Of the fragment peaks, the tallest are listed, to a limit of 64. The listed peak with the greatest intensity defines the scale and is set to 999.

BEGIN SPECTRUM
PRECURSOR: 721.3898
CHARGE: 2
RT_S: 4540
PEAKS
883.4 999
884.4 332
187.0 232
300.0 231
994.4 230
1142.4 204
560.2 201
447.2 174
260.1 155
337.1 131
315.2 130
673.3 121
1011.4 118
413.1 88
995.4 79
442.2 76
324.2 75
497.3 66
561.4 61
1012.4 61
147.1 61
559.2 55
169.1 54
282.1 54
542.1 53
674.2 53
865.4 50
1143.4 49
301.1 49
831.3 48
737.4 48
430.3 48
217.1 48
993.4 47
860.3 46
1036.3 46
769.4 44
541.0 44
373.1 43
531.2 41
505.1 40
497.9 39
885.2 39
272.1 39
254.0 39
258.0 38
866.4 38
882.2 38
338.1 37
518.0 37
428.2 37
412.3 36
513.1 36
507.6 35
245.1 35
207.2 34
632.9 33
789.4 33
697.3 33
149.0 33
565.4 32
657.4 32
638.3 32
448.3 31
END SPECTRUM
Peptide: EGIMQPILLGNEK
Estimated probability: 0.99
Close rivals: -
Mods: none | Formula: C63H108N16O20S | Monoisotopic mass: 1440.7647 Da | Precursor error: +0.3 ppm | Explained intensity: 70% | Protein match: Phosphate acetyltransferase (pta, D6GQG5) | Precursor neutral mass: 1440.765 Da | Stretches of unproven order: E1-G2, P6-I7, G10-E12
Fragment ions: y(1) at 147.1, b(2)-H2O at 169.1, b(2) at 187.0, y(2)-H2O at 258.0, a(3) at 272.1, b(3)-H2O at 282.1, b(3) at 300.0, y(6)²⁺ at 337.1, y(3)-NH3 at 373.1, b(4)-H2O at 413.1, y(8)²⁺ at 442.2, y(4) at 447.2, y(4) iso1 at 448.3, a(5) at 531.2, b(5)-NH3 at 542.1, b(5) at 559.2, y(5) at 560.2, y(5) iso1 at 561.4, b(6)-H2O at 638.3, y(6) at 673.3, y(6) iso1 at 674.2, y(8) at 883.4, y(8) iso1 at 884.4, y(9)-NH3 at 994.4, b(9) at 995.4, y(9) at 1011.4, y(9) iso1 at 1012.4, y(10) at 1142.4, y(10) iso1 at 1143.4

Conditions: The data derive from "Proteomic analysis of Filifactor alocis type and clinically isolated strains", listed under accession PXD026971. This one is from Filifactor alocis. Experimental condition: material: cells; medium: fastidious anaerobe agar; time: 3 days; extract: tryptic digest (PreOmics iST). Protein digestion was performed with trypsin. MS instrument: Orbitrap Fusion | fragmentation: HCD. Expect fragment mass errors of up to 0.5 m/z.